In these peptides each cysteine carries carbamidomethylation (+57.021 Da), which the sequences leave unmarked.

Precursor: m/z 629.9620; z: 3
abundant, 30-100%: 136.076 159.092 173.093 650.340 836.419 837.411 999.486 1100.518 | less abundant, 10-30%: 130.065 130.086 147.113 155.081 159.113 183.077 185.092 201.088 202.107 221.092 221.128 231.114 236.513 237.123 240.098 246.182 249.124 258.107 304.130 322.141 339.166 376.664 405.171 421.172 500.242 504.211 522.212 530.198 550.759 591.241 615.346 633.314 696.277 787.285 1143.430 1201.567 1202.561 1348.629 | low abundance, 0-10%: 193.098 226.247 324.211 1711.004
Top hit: [+42.0106]-ASGYTLTSYWM[+15.9949]HWVK
Assignment confidence: 0.35
Observed mass: 1886.864 Da
Assignments:
- 130.086: y1-NH3
- 136.076: Imm-Y
- 147.113: y1
- 159.092: Imm-W
- 173.093: a2
- 183.077: b2-H2O
- 201.088: b2
- 240.098: b3-H2O
- 246.182: y2
- 258.107: b3
- 304.130: internal GYT-H2O
- 322.141: internal GYT
- 421.172: b4
- 504.211: b5-H2O
- 522.212: b5
- 1348.629: y10-H2O

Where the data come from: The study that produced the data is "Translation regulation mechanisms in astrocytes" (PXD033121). Source organism: Mus musculus. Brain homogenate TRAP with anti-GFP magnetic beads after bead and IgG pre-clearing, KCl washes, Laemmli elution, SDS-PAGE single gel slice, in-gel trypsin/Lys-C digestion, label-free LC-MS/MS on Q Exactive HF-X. The proteins had been digested by trypsin. The spectra were recorded with HCD fragmentation.